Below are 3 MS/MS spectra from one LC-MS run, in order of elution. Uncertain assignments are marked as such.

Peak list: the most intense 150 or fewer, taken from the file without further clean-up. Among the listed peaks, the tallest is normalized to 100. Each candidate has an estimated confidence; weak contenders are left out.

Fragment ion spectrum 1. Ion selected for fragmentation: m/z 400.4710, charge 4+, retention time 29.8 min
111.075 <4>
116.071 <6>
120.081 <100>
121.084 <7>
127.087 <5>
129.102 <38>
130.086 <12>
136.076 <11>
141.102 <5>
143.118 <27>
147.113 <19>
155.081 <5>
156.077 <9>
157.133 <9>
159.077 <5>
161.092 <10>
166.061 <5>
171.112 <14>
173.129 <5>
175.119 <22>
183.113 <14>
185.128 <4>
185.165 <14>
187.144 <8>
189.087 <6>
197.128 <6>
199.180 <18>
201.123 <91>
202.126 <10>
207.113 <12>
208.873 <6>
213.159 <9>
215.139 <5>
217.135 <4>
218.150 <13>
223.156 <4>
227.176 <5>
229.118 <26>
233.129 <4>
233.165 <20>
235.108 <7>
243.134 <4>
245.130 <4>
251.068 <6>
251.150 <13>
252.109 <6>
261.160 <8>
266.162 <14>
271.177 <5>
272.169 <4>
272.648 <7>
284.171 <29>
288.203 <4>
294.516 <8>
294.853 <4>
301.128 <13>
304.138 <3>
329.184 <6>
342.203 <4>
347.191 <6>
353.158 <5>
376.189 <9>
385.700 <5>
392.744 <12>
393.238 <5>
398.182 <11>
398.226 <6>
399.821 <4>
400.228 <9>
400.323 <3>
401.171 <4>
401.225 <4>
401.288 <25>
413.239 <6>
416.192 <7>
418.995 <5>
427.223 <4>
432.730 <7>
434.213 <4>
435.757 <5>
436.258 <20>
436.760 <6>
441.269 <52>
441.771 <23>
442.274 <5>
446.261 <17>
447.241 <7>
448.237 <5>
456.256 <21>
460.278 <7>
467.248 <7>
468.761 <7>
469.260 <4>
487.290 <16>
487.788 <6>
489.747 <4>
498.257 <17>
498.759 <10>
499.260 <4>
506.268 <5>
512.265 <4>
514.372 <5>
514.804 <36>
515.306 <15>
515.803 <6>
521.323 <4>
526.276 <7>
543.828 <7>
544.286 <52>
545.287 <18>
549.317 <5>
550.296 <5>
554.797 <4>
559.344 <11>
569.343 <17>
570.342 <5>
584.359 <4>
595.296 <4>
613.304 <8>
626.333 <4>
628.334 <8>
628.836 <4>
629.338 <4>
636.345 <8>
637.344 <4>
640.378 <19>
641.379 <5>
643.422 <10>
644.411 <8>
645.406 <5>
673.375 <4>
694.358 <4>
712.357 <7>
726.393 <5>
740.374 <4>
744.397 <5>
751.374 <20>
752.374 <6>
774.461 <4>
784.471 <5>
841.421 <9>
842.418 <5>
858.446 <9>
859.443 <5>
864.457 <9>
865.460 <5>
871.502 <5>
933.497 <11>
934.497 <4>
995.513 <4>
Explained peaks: 147.113 -> y1 +K | 284.171 -> y2 +H | 544.286 -> y4 +PY | 272.648 -> y4++ | 744.397 -> y6 +TV | 858.446 -> y7 +N | 995.513 -> y8 +H | 498.257 -> y8++ | 554.797 -> y9++ +I | 628.334 -> y10++ +F | 229.118 -> b2 +ID | 342.203 -> b3 +L | 129.102 -> y1-H2O | 130.086 -> y1-NH3 | 266.162 -> y2-H2O | 526.276 -> y4-H2O | 626.333 -> y5-NH3 | 726.393 -> y6-H2O | 841.421 -> y7-NH3 | 489.747 -> y8-NH3++ | 201.123 -> a2 | 353.158 -> int HNT | 376.189 -> int DLF | 398.182 -> int PYH | 512.265 -> int FIHN | 120.081 -> Imm-F | 136.076 -> Imm-Y | 121.084 -> Imm-F iso1 | 202.126 -> a2 iso1 | 498.759 -> y8++ iso1 | 499.260 -> y8++ iso2 | 545.287 -> y4 iso1 | 628.836 -> y10++ iso1 | 629.338 -> y10++ iso2 | 842.418 -> y7-NH3 iso1 | 859.443 -> y7 iso1
What it could be:
1. IDLFIHNTVPYHK selected as M+2 | 99%
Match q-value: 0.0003

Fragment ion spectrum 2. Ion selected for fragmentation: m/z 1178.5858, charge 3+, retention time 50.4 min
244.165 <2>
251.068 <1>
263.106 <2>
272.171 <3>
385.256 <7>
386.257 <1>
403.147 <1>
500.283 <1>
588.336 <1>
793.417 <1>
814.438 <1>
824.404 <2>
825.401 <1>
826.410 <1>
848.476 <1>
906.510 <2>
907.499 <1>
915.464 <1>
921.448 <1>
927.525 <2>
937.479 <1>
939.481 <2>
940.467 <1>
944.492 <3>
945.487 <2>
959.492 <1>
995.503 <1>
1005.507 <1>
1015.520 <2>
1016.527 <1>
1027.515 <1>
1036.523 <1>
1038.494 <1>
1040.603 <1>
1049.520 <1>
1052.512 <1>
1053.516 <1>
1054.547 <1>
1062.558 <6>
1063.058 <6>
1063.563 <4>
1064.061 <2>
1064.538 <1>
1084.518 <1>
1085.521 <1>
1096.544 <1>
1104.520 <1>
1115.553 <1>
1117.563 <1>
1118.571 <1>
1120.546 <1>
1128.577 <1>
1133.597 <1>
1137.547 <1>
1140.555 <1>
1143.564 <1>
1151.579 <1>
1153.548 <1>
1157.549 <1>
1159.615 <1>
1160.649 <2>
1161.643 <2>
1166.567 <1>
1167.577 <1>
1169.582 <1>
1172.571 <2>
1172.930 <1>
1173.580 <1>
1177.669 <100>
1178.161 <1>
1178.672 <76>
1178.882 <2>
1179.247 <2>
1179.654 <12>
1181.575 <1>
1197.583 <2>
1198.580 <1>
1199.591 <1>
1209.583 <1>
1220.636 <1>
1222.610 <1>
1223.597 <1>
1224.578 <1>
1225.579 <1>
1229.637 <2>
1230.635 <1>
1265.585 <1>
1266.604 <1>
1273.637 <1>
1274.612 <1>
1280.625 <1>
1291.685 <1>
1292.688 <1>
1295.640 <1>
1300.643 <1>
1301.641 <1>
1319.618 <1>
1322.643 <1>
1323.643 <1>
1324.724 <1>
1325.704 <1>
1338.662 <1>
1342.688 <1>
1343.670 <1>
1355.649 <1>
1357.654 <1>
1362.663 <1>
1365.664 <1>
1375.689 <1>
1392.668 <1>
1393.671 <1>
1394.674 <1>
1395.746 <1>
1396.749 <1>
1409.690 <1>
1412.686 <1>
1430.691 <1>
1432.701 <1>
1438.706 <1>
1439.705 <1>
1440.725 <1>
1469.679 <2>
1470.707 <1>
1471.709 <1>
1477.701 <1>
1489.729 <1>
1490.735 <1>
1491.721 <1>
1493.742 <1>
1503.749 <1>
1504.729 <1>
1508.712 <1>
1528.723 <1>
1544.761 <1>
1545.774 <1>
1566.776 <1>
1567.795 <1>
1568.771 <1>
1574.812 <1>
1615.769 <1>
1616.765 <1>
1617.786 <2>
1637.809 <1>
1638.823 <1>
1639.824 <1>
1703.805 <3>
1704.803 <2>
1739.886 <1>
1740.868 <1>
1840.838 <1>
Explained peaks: 1053.516 -> y9 | 1140.555 -> y10 +S | 1197.583 -> y11 +G | 1355.649 -> y13 +GT | 1412.686 -> y14 +G | 1469.679 -> y15 +G | 1616.765 -> y16 +F | 1703.805 -> y17 +S | 1840.838 -> y18 +H | 1209.583 -> y23++ | 1273.637 -> y24++ +Q | 1115.553 -> b10 | 1172.571 -> b11 +G | 1319.618 -> b12 +F | 1432.701 -> b13 +L | 1545.774 -> b14 +I | 915.464 -> b16++ +FH | 1036.523 -> y9-NH3 | 1280.625 -> y12-H2O | 1338.662 -> y13-NH3 | 1394.674 -> y14-H2O | 1544.761 -> y29-NH3++ | 1301.641 -> b12-H2O | 1052.512 -> b19-NH3++ | 1173.580 -> b11 iso1 | 1198.580 -> y11 iso1 | 1199.591 -> y11 iso2 | 1704.803 -> y17 iso1
What it could be:
1. KLADQC[+57.0215]TGLQGFLIFHSFGGGTGSGFTSLLMER selected as M+1 | 55%

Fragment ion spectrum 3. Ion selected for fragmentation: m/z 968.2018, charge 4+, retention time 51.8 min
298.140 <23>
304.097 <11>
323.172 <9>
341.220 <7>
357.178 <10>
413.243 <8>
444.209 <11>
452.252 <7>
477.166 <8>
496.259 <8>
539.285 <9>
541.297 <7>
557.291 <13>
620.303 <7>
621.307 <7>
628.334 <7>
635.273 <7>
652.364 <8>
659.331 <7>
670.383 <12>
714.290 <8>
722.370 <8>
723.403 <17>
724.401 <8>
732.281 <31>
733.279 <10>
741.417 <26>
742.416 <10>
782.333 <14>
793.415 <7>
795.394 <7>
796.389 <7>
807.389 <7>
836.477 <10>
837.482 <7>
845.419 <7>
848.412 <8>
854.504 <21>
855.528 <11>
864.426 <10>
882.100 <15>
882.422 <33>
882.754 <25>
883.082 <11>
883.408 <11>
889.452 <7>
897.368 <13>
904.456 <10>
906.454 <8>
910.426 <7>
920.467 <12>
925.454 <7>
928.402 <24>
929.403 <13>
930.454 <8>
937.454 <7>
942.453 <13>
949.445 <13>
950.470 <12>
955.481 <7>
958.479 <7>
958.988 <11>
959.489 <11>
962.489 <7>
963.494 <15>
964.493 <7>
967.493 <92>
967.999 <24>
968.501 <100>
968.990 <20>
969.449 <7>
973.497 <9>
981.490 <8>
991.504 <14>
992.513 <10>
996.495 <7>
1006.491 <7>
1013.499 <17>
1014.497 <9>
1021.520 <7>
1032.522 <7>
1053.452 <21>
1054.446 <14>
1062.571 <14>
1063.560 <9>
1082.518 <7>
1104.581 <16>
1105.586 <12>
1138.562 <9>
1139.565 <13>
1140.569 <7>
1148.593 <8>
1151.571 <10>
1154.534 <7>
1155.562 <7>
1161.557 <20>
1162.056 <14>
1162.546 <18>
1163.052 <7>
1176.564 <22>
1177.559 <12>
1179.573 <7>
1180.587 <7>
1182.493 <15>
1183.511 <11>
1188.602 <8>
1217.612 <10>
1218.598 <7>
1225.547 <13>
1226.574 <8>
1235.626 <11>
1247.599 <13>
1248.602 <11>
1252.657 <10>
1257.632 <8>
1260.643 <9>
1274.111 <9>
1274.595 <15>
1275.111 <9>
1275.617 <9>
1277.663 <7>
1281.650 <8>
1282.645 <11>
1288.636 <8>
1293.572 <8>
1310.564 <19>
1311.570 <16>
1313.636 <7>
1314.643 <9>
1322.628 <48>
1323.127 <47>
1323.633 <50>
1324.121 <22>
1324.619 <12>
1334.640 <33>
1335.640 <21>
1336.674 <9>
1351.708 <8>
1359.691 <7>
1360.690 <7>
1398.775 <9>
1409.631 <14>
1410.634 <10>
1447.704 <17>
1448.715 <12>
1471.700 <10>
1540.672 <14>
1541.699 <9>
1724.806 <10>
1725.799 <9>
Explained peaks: 635.273 -> y4 | 782.333 -> y5 +F | 897.368 -> y6 +D | 1053.452 -> y8 +GV | 1182.493 -> y9 +E | 1310.564 -> y10 +Q | 1409.631 -> y11 +V | 1540.672 -> y12 +M | 1724.806 -> y14 +AL | 1161.557 -> y19++ | 1274.111 -> y21++ +PQ | 1322.628 -> y22++ +P | 882.100 -> y22+++ | 477.166 -> b4 | 732.281 -> b7 +PSA | 928.402 -> b9 +PV | 1225.547 -> b12 +PEA | 910.426 -> y15-H2O++ | 1313.636 -> y22-H2O++ | 298.140 -> b3-CH4SO | 714.290 -> b7-H2O | 323.172 -> int PPQ | 357.178 -> int VQE | 452.252 -> int PSAPV | 620.303 -> int PEAPPQ | 621.307 -> int PEAPPQ iso1 | 733.279 -> b7 iso1 | 929.403 -> b9 iso1 | 1054.446 -> y8 iso1 | 1162.056 -> y19++ iso1 | 1311.570 -> y10 iso1 | 1323.127 -> y22++ iso1 | 1323.633 -> y22++ iso2 | 1410.634 -> y11 iso1 | 1725.799 -> y14 iso1
What it could be:
1. M[+15.9949]DVDPSAPVPEAPPQPNC[+57.0215]LIALMVQEGVDFHC[+57.0215]YR selected as M+1 | 85%
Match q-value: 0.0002

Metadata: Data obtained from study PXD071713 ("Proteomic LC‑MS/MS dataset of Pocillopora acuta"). In terms of species, the sample is from Pocillopora acuta. Sample conditions: material: whole larvae (pool of 10); time: stage 4 settler. Protease: trypsin. These are HCD spectra acquired on Q Exactive HF.